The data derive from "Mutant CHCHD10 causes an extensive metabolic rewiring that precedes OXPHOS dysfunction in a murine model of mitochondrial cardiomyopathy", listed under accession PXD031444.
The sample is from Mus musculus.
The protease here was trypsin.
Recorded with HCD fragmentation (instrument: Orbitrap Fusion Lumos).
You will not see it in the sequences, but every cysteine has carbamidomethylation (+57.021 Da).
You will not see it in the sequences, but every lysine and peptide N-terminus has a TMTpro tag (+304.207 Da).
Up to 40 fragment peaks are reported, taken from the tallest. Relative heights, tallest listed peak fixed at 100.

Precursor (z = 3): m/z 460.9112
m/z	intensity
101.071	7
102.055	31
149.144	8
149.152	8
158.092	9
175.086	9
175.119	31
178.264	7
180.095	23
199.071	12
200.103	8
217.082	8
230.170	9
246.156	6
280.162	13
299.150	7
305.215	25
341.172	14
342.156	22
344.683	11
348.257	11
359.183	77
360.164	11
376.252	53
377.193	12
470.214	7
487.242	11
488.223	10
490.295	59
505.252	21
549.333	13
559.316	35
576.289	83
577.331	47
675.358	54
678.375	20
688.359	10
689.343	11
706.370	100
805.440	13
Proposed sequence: ANSEVAQW[+15.9949]R
Posterior probability: 0.90
Lower-ranked matches: none found
Molecular formula: C53[13C]7H94N16[15N]2O19 | Calculated monoisotopic mass: 1379.7118 Da | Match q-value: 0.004 | Measured neutral mass: 1379.712 Da | Order not fixed by the main ion series: none
Ion assignments: b4+ at 706.370, y4+ at 576.289, y2-H2O+ at 359.183, b2+ at 490.295, y5+ at 675.358, b1+ at 376.252, b3+ at 577.331, b3-H2O+ at 559.316, y1+ at 175.119, immonium E at 102.055, intact tag at 305.215, y3+ at 505.252, a4+ at 678.375, a3+ at 549.333, b5+ at 805.440, y2+ at 377.193, int(SE-H2O) at 199.071, a1+ at 348.257, y2-NH3+ at 360.164, b4-NH3+ at 689.343, y3-H2O+ at 487.242, y3-NH3+ at 488.223, b4-H2O+ at 688.359, y1-NH3+ at 158.092, int(SE) at 217.082, int(AQ) at 200.103, immonium Q at 101.071